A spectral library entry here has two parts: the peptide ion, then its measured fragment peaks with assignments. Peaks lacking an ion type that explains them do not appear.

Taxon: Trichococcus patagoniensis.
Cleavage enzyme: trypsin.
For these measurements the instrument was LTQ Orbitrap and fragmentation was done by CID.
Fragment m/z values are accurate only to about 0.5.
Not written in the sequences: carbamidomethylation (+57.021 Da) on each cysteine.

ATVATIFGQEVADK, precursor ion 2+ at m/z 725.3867
333.20	10	y3
426.01	25	b5-H2O
529.05	5	a6
539.09	50	b6-H2O
554.23	7	y10 2+
561.04	10	y5
686.23	20	b7-H2O
689.93	17	y13 2+
716.18	20	prec-H2O 2+
746.16	65	y7
893.31	100	y8
1006.46	11	y9
1117.19	30	b11
1170.35	15	b12-H2O
ID confidence: 99%

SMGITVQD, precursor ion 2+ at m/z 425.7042
190.98	2	a2
218.94	4	b2
248.17	32	a3
262.14	22	y2
360.87	13	y3
388.81	100	b4
461.93	99	y4
471.95	2	b5-H2O
490.15	9	b5
571.24	10	b6-H2O
589.06	55	b6
590.22	9	b6 isotope
632.08	8	y6
699.22	5	b7-H2O
717.02	64	b7
ID confidence: 99%